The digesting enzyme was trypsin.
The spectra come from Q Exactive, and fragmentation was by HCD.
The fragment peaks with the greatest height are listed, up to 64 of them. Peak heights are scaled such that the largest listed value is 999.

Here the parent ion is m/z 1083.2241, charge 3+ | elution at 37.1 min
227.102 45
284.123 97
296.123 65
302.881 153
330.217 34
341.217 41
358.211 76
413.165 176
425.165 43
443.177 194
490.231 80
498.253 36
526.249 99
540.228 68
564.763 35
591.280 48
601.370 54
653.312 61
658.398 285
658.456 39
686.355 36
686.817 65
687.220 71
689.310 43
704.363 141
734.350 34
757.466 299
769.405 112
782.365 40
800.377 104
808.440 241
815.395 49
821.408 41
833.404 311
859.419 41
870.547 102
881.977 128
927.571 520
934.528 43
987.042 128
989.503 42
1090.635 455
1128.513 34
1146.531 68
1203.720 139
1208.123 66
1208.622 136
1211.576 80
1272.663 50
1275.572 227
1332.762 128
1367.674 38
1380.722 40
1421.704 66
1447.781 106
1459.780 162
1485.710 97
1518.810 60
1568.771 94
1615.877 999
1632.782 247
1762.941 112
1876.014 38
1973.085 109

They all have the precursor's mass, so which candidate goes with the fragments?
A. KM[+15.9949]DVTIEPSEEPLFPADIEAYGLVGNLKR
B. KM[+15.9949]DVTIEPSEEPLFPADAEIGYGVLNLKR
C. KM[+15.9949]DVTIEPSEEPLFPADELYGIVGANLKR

KM[+15.9949]DVTIEPSEEPLFPADELYGIVGANLKR, candidate C. How many b and y ions does each candidate match? 22 for A, 21 for B and 26 for C.

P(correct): 0.99
Ion assignments:
227.102	EP internal
284.123	PAD internal
341.217	IVGA internal
358.211	PLF internal
413.165	PADE internal
443.177	EPSE internal
490.231	b_4
526.249	PADEL internal
540.228	PSEEP internal
564.763	b_10-18^2+
591.280	b_5
653.312	PSEEPL internal
658.398	y_6
686.355	b_6-18
686.817	b_12^2+
689.310	PADELY internal
704.363	b_6
734.350	b_13-18^2+
757.466	y_7
769.405	b_7-64
808.440	y_15^2+
815.395	b_7-18
833.404	b_7
870.547	y_8
881.977	y_16^2+
927.571	y_9
987.042	y_18^2+
1090.635	y_10
1128.513	b_10-18
1146.531	b_10
1203.720	y_11
1208.123	y_22^2+
1208.622	y_22^2+ M+1
1211.576	b_11-64
1275.572	b_11
1332.762	y_12
1421.704	b_13-64
1447.781	y_13
1485.710	b_13
1518.810	y_14
1568.771	b_14-64
1615.877	y_15
1632.782	b_14
1762.941	y_16
1876.014	y_17
1973.085	y_18